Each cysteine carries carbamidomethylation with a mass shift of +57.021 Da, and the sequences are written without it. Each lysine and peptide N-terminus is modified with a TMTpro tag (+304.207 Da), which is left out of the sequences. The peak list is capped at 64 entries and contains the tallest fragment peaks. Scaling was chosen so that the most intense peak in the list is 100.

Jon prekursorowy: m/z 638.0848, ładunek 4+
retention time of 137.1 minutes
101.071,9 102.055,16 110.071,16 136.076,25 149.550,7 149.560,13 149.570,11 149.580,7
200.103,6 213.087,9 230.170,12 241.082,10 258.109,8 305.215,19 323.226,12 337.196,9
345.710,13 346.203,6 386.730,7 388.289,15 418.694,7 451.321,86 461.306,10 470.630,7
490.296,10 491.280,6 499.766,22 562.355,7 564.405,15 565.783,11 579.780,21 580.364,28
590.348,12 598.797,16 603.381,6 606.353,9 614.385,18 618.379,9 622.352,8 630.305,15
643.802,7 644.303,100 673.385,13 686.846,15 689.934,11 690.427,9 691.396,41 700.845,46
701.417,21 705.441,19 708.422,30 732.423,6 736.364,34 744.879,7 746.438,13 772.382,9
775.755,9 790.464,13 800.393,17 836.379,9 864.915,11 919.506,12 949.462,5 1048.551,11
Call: ALEQHDCEIAQEIQEK (firm, 99%)
Mass error: +0.5 ppm; Protein: Coiled-coil domain-containing protein 50 (Ccdc50, Q810U5); Protein positions: 79-94; Order not fixed by the main ion series: A1-E3, H5-D6
Peak assignments: {"b8++": 644.303, "y1": 451.321, "b9++": 700.845, "y3-NH3": 691.396, "b10++": 736.364, "y3": 708.422, "y2": 580.364, "b6++": 499.766, "b7++": 579.780, "intact tag": 305.215, "b11++": 800.393, "H immonium": 110.071, "E immonium": 102.055, "b4": 746.438, "y3-H2O++": 345.710, "b12++": 864.915, "Q immonium": 101.071, "b3": 618.379, "internal-EQ": 258.109, "y2-H2O": 562.355, "y3-NH3++": 346.203, "internal-AQ": 200.103}

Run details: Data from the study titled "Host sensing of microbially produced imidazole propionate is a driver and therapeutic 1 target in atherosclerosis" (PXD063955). Material from Mus musculus was analysed. Protein cleavage by trypsin. Instrument = Orbitrap Fusion; fragmentation = HCD.